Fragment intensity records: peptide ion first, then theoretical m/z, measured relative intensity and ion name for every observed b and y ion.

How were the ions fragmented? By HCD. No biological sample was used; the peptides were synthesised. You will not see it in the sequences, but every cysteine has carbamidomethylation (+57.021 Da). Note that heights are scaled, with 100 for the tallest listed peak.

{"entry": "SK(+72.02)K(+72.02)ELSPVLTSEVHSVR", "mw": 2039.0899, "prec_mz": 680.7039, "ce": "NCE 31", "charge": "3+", "ions": [[175.1190,60,"y1"],[274.1874,8,"y2"],[288.1554,80,"b2"],[299.1770,8,"y5^2+"],[309.1607,8,"b4^2+"],[361.2194,22,"y3"],[407.2143,10,"y7^2+"],[409.2187,12,"b6^2+"],[457.7382,36,"y8^2+"],[457.7451,36,"b7^2+"],[488.2715,66,"b3"],[498.2783,41,"y4"],[507.2793,9,"b8^2+"],[514.2802,33,"y9^2+"],[563.8144,6,"y10^2+"],[597.3467,25,"y5"],[612.3408,47,"y11^2+"],[617.3141,24,"b4"],[655.8568,10,"y12^2+"],[657.8612,3,"b11^2+"],[712.3988,11,"y13^2+"],[726.3893,19,"y6"],[730.3981,19,"b5"],[776.9201,14,"y14^2+"],[813.4213,52,"y7"],[817.4302,8,"b6"],[840.4462,2,"b14^2+"],[876.9781,23,"y15^2+"],[914.4690,100,"y8"],[914.4829,100,"b7"],[933.4964,4,"b16^2+"],[1013.5513,11,"b8"],[1027.5531,58,"y9"],[1126.6215,10,"y10"],[1126.6354,10,"b9"],[1223.6743,53,"y11"],[1310.7063,8,"y12"],[1314.7151,2,"b11"],[1423.7904,1,"y13"]]}

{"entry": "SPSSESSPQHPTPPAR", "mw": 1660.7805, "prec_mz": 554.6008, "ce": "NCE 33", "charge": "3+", "ions": [[175.1190,15,"y1"],[185.0921,34,"b2"],[220.6344,5,"y4^2+"],[272.1241,9,"b3"],[319.6847,8,"y6^2+"],[343.2088,3,"y3"],[359.1561,3,"b4"],[388.2141,11,"y7^2+"],[440.2616,35,"y4"],[488.1987,4,"b5"],[500.7698,17,"y9^2+"],[541.3093,7,"y5"],[544.2858,6,"y10^2+"],[587.8018,23,"y11^2+"],[638.3621,100,"y6"],[652.3231,7,"y12^2+"],[695.8391,22,"y13^2+"],[739.3552,41,"y14^2+"],[775.4210,12,"y7"],[887.3741,4,"b9"],[1000.5323,12,"y9"],[1174.5963,4,"y11"]]}

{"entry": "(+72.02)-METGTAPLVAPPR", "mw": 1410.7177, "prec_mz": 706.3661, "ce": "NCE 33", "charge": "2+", "ions": [[175.1190,13,"y1"],[272.1717,4,"y2"],[369.2245,56,"y3"],[375.2371,6,"y7^2+"],[440.2616,34,"y4"],[539.3300,11,"y5"],[652.4141,3,"y6"],[749.4669,100,"y7"],[820.5040,27,"y8"],[921.5516,17,"y9"],[978.5731,44,"y10"],[1079.6207,19,"y11"],[1208.6633,26,"y12"]]}

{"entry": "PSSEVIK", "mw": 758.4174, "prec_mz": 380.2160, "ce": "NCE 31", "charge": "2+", "ions": [[147.1128,57,"y1"],[185.0921,25,"b2"],[244.6576,1,"y4^2+"],[260.1969,26,"y2"],[272.1241,3,"b3"],[331.6896,1,"y6^2+"],[359.2653,9,"y3"],[401.1667,26,"b4"],[488.3079,8,"y4"],[500.2351,35,"b5"],[575.3399,30,"y5"],[613.3192,3,"b6"],[662.3719,100,"y6"]]}

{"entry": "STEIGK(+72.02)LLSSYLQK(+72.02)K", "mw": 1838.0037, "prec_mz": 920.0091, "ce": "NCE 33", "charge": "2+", "ions": [[147.1128,12,"y1"],[189.0870,20,"b2"],[318.1296,63,"b3"],[347.2289,67,"y2"],[431.2137,16,"b4"],[475.2875,32,"y3"],[488.2351,9,"b5"],[501.2793,3,"b9^2+"],[588.3715,39,"y4"],[626.3270,2,"b11^2+"],[688.3512,15,"b6"],[751.4349,22,"y5"],[801.4352,11,"b7"],[838.4669,39,"y6"],[914.5193,3,"b8"],[925.4989,100,"y7"],[1038.5830,95,"y8"],[1151.6670,75,"y9"],[1351.7832,16,"y10"],[1408.8046,66,"y11"],[1521.8887,8,"y12"],[1650.9313,2,"y13"]]}

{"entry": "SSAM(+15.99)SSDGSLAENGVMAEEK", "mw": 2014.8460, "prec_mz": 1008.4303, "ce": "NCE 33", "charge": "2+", "ions": [[246.1084,70,"b3"],[276.1554,24,"y2"],[393.1439,53,"b4"],[405.1980,67,"y3"],[476.2351,79,"y4"],[607.2756,91,"y5"],[763.3655,69,"y7"],[877.4084,65,"y8"],[1006.4510,79,"y9"],[1077.4882,100,"y10"],[1190.5721,52,"y11"],[1334.6256,82,"y13"],[1536.6846,39,"y15"],[1623.7167,48,"y16"]]}

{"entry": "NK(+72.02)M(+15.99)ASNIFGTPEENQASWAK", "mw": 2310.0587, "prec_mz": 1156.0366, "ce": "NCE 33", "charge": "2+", "ions": [[147.1128,10,"y1"],[218.1499,18,"y2"],[315.1663,96,"b2"],[404.2292,14,"y3"],[462.2017,40,"b3"],[491.2613,26,"y4"],[533.2388,31,"b4"],[562.2984,24,"y5"],[620.2708,11,"b5"],[690.3569,15,"y6"],[734.3138,13,"b6"],[804.3999,24,"y7"],[847.3978,21,"b7"],[933.4424,17,"y8"],[994.4662,3,"b8"],[1062.4851,4,"y9"],[1159.5378,100,"y10"],[1260.5854,16,"y11"],[1317.6069,53,"y12"],[1464.6754,56,"y13"],[1577.7594,11,"y14"],[1691.8024,6,"y15"],[1778.8344,5,"y16"]]}